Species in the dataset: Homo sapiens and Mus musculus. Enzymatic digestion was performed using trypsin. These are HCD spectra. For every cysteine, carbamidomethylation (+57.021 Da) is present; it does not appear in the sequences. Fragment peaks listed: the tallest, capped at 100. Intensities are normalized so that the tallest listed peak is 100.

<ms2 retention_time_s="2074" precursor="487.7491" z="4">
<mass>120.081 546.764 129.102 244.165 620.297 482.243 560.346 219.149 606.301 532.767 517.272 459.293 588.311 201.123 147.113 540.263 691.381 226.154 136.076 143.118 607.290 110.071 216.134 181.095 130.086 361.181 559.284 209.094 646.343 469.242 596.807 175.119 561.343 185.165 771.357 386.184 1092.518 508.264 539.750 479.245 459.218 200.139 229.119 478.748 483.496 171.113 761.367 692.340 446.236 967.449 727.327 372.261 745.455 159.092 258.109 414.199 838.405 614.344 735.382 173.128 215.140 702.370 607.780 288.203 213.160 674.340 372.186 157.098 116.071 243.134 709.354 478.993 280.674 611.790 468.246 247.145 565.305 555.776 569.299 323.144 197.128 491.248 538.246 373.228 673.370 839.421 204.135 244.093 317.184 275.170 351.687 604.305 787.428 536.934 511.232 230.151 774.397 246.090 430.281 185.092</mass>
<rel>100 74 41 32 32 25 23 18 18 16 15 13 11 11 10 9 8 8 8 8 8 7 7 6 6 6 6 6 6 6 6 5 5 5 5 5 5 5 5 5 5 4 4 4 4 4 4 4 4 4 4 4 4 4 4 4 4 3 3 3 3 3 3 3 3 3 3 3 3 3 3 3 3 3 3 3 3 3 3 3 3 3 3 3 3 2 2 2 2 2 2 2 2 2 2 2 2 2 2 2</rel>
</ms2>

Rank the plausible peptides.
EPLSHRFNEFMTSKPK (firm, 99%)

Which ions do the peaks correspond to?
{"y1 +K": 147.113, "y2 +P": 244.165, "y3 +K": 372.261, "y4 +S": 459.293, "y4++": 230.151, "y5 +T": 560.346, "y5++": 280.674, "y6 +M": 691.381, "y9+++ +NEF": 361.181, "y13+++": 536.934, "b8++": 491.248, "b9++ +E": 555.776, "y1-H2O": 129.102, "y1-NH3": 130.086, "y2-H2O": 226.154, "y6-H2O": 673.370, "b2-H2O": 209.094, "b6-H2O": 702.370, "b6-H2O++": 351.687, "b8-H2O++": 482.243, "b9-H2O": 1092.518, "b9-H2O++": 546.764, "b10-H2O++": 620.297, "precursor-NH3++++": 483.496, "int(LS-CO)": 173.128, "int(LS)": 201.123, "int(SK)": 216.134, "int(NE)": 244.093, "int(TSK)": 317.184, "imm H": 110.071, "imm F": 120.081}

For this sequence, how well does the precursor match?
The error is 0.0 ppm relative to the theoretical m/z of 487.7491.